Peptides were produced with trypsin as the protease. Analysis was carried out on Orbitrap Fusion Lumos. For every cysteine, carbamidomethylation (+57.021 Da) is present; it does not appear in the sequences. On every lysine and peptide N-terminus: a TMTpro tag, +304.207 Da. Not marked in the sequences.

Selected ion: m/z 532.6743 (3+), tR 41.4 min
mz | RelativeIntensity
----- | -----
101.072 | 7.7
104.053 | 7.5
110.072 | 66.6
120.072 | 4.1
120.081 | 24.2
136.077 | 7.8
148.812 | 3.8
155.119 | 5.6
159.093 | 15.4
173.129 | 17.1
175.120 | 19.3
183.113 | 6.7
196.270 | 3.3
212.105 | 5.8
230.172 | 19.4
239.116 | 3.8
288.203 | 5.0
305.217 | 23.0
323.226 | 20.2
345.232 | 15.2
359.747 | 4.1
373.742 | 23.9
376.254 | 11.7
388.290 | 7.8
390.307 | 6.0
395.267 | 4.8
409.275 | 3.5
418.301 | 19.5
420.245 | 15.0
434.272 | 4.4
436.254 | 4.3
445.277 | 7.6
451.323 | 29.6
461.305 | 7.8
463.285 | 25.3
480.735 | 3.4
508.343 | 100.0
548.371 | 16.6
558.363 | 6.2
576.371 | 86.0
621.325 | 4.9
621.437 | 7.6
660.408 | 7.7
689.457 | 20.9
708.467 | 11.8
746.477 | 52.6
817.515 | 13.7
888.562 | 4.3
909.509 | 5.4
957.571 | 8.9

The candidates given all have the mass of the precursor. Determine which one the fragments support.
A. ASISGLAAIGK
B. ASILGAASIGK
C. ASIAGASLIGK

The peptide is ASILGAASIGK (B). b and y ions matched in the spectrum: 6 for A, 11 for B and 6 for C.

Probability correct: 99%
Peak identities:
- 451.32: y1
- 508.34: y2
- 621.44: y3
- 708.47: y4
- 376.25: b1
- 463.29: b2
- 576.37: b3
- 689.46: b4
- 746.48: b5
- 817.52: b6
- 888.56: b7
- 445.28: b2-H2O
- 558.36: b3-H2O
- 957.57: b8-H2O
- 548.37: a3
- 305.22: whole tag